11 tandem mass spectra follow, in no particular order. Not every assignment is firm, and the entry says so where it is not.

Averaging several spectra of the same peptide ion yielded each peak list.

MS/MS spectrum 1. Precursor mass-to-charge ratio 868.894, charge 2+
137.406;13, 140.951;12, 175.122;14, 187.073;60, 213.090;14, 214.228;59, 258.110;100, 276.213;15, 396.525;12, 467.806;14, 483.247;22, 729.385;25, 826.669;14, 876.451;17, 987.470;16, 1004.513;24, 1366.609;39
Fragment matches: 258.110: b_3, 187.073: b_2, 1366.609: y_10, 729.385: y_5, 1004.513: y_7, 483.247: y_3, 876.451: y_6, 175.122: y_1
Ranking: {"DAALSCD(cam)QFFVNH(cam)R": 0.99}
Chemical formula: C74H109N23O24S; Matched intensity: 64%; Order not shown by the fragments: D1-A2, S5-D7, F10-V11, N12-H13

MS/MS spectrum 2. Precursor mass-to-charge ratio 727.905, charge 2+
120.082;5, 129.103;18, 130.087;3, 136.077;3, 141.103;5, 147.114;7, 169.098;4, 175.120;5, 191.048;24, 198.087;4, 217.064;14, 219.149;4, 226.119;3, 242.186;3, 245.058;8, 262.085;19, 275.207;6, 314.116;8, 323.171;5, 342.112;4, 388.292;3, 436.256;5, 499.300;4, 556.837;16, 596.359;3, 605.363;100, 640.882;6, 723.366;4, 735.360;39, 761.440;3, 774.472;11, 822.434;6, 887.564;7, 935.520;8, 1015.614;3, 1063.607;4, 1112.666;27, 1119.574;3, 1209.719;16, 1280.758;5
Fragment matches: 605.363: y_11++, 1112.666: y_10, 129.103: y_1-H2O, 1209.719: y_11, 556.837: y_10++, 774.472: y_7, 147.114: y_1, 640.882: y_12++, 275.207: y_2, 141.103: int(AP-CO), 323.171: int(PPQ), 1280.758: y_12, 436.256: int(PPQI), 499.300: y_9-H2O++, 169.098: int(AP), 130.087: y_1-NH3, 1015.614: y_9, 388.292: y_3, 226.119: int(PQ), 596.359: y_11-H2O++, 242.186: int(LK)
Ranking: {"(carb)-MAPPQISAEVLKK": 0.99}
Chemical formula: C64H111N17O19S; Matched intensity: 60%; Order not shown by the fragments: Q5-I6, S7-V10

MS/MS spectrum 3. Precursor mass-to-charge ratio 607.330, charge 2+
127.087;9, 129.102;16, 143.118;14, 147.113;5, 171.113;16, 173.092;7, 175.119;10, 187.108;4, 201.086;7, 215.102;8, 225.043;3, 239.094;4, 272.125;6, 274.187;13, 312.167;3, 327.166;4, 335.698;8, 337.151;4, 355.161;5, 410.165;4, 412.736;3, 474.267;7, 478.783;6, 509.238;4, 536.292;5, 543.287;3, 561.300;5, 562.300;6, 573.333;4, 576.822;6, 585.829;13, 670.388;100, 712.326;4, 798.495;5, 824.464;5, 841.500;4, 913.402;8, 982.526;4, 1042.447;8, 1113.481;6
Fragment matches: 670.388: y_6, 171.113: int(VA), 143.118: int(VA-CO), 274.187: y_2, 175.119: y_1, 215.102: b_2, 335.698: y_6++, 474.267: y_4, 173.092: int(AE-CO), 201.086: int(AE), 272.125: b_3, 824.464: y_7-NH3, 355.161: b_4-H2O, 187.108: a_2, 982.526: y_9-NH3, 573.333: y_5, 412.736: y_7-NH3++
Ranking: {"VDGTK(carb)PVAEVR": 0.75, "(carb)-VDGTKPVAEVR": 0.20}

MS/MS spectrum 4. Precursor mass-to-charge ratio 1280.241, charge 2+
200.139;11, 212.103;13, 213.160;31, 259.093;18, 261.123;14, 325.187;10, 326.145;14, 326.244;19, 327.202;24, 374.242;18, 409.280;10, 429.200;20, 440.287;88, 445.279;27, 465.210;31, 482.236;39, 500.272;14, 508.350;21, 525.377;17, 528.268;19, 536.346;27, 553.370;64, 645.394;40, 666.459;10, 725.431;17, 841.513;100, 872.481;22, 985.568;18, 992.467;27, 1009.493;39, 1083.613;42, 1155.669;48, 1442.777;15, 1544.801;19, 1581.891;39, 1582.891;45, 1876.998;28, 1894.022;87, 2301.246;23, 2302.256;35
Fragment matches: 440.287: b_4, 1894.022: y_17, 553.370: b_5, 1155.669: y_10, 1582.891: y_14 13C, 1581.891: y_14, 213.160: b_2, 1876.998: y_17-NH3, 536.346: b_5-NH3, 872.481: y_7, 429.200: int(TPET), 326.244: b_3, 985.568: y_8, 525.377: a_5, 325.187: int(LPN), 666.459: b_6
Ranking: {"VLINLLPNTPETVGIINQQLIEK": 0.60, "VLINLLPNTPETVGIINQQLLEK": 0.30}

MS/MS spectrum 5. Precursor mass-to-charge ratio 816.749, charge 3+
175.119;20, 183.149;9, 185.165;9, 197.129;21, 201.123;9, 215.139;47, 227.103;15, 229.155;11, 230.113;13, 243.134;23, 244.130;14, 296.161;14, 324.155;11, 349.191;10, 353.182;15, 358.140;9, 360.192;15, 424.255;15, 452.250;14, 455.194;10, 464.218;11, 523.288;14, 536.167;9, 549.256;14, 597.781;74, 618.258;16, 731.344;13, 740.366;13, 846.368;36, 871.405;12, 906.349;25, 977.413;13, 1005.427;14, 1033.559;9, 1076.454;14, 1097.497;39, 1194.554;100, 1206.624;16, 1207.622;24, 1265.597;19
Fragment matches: 1194.554: y_10, 597.781: y_10++, 215.139: int(EL-CO), 1097.497: y_9, 243.134: int(EL), 1265.597: y_11, 618.258: int(PPEMY), 227.103: int(PE), 424.255: b_4-H2O, 549.256: y_9++, 740.366: y_6, 731.344: int(PPEMYI), 871.405: y_7, 464.218: y_4, 324.155: int(PPE), 349.191: y_3, 455.194: int(PPEM), 358.140: int(PEM), 201.123: y_2-NH3
Ranking: {"KELAGVAGCAVAIAPPEMYIDMAK": 0.90}
Chemical formula: C108H178N26O32S3; Matched intensity: 58%; Order not shown by the fragments: K1-I13, P16-E17, Y19-I20, M22-K24

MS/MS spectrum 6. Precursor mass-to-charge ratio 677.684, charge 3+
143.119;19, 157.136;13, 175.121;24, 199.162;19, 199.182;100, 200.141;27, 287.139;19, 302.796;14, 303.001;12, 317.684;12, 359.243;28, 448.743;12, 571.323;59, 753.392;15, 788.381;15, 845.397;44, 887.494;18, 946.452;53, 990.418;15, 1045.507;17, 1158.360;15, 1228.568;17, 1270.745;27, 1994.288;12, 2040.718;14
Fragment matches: 199.182: a_2, 571.323: y_5, 946.452: y_9, 845.397: y_8, 359.243: y_3, 175.121: y_1, 1045.507: y_10, 1228.568: y_12-H2O, 788.381: y_7
Ranking: {"ILA(me3)LGQM(ox)SNVTGGC(cam)PDLAR": 0.90}
Chemical formula: C85H147N25O28S2; Matched intensity: 58%; Order not shown by the fragments: I1-N9, G13-C14, P15-D16, L17-A18

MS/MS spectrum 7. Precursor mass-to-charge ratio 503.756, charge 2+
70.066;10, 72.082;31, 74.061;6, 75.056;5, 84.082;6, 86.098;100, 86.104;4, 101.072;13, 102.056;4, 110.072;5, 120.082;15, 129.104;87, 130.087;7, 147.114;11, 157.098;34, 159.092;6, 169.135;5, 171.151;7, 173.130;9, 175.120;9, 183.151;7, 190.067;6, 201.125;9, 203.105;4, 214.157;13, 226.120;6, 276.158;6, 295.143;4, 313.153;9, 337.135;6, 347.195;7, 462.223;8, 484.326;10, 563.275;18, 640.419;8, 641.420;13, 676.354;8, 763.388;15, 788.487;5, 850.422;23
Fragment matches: 86.098: immonium L/I, 129.104: a_1, 157.098: b_1, 850.422: y_8, 563.275: y_5, 763.388: y_7, 147.114: y_1, 201.125: int(SL), 173.130: int(SL-CO), 313.153: b_3-H2O, 462.223: y_4, 676.354: y_6, 347.195: y_3, 130.087: y_1-NH3, 74.061: immonium T, 226.120: b_2-H2O, 84.082: immonium K-NH3, 276.158: y_2, 102.056: immonium E
Ranking: {"(carb)-LSSLTDAEK": 0.99}
Chemical formula: C41H71N11O18; Matched intensity: 67%; Order not shown by the fragments: none

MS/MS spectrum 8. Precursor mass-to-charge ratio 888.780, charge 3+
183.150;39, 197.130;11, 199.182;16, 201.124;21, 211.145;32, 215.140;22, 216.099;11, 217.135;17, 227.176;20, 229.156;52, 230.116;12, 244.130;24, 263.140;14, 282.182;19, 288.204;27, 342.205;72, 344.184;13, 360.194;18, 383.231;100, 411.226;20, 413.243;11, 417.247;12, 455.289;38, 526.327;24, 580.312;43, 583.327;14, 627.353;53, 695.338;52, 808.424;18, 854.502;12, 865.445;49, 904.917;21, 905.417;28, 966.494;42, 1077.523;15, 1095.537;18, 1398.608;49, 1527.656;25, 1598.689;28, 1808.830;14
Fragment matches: 342.205: b_3, 695.338: y_5, 865.445: y_7, 580.312: y_4, 966.494: y_8, 455.289: b_4, 288.204: y_2, 201.124: a_2, 411.226: int(PLAE), 282.182: int(PLA), 1095.537: y_9, 808.424: y_6, 1077.523: y_9-H2O, 854.502: b_8, 417.247: y_3
Ranking: {"IDLLLASQPLAECCVETGIDYEIR": 0.90}
Chemical formula: C116H190N28O39S2; Matched intensity: 41%; Order not shown by the fragments: I1-L3, L5-Q8, P9-V15, I23-R24

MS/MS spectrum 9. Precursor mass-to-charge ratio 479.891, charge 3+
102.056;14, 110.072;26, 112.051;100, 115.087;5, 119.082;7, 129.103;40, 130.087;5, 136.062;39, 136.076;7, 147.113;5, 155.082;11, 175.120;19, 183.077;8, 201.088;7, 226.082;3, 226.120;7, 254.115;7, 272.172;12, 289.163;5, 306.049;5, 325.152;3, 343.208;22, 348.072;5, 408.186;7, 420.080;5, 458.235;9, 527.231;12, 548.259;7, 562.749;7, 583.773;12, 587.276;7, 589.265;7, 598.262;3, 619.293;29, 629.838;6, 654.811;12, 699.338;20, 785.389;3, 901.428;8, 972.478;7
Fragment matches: 619.293: y_12++, 343.208: y_3, 175.120: y_1, 102.056: a_1, 272.172: y_2, 654.811: y_13++, 458.235: y_4, 183.077: b_2-H2O, 201.088: b_2, 254.115: b_3-H2O, 408.186: int(AGE(na)K), 587.276: y_5, 548.259: y_10++, 325.152: b_4-H2O
Ranking: {"EAAATAGEKEDAPR, carrying a sodium ion in place of a proton (+21.982 Da) at an undetermined site": 0.99}

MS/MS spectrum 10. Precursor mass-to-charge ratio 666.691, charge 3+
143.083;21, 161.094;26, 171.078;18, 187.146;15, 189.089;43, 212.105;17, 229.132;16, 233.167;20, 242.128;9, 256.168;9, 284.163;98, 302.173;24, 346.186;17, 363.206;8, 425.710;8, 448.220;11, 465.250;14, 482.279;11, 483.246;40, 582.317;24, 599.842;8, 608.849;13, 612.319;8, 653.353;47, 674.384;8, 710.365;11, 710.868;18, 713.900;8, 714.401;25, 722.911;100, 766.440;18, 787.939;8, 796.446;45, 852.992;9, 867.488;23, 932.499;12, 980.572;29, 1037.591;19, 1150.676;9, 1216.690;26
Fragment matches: 284.163: b_3-H2O, 653.353: y_6, 189.089: b_2, 483.246: y_4, 980.572: y_9, 161.094: a_2, 582.317: y_5, 302.173: b_3, 867.488: y_8, 1037.591: y_10, 171.078: b_2-H2O, 766.440: y_7, 346.186: y_3, 212.105: int(PN), 482.279: y_9-NH3++, 242.128: y_4++, 1150.676: y_11
Ranking: {"STIFPNM(cam)IGLTIAVHNGR": 0.99}
Chemical formula: C88H144N26O25S; Matched intensity: 53%; Order not shown by the fragments: S1-T2, F4-M7, N16-R18

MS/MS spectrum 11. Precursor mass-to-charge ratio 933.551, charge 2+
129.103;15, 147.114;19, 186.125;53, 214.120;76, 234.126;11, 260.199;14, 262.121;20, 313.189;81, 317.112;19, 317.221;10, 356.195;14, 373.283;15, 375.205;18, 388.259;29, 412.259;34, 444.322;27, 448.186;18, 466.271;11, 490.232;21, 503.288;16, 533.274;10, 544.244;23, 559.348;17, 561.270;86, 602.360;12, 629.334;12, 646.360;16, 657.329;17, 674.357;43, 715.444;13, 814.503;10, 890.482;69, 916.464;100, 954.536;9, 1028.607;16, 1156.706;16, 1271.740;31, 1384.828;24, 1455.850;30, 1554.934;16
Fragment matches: 1271.740: y_12, 1455.850: y_14, 388.259: y_4, 1384.828: y_13, 147.114: y_1, 1554.934: y_15, 1028.607: y_10, 503.288: y_5, 1156.706: y_11, 129.103: y_1-H2O, 260.199: y_2, 715.444: y_7, 602.360: y_6, 814.503: y_8, 317.221: y_3
Ranking: {"(prop)-GVVVAIDKDVVLVDAGLK": 0.99}
Chemical formula: C85H148N20O26; Matched intensity: 25%; Order not shown by the fragments: G1-V3, D9-V10

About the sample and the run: The sample material stems from Escherichia coli. Fragmentation mode: HCD.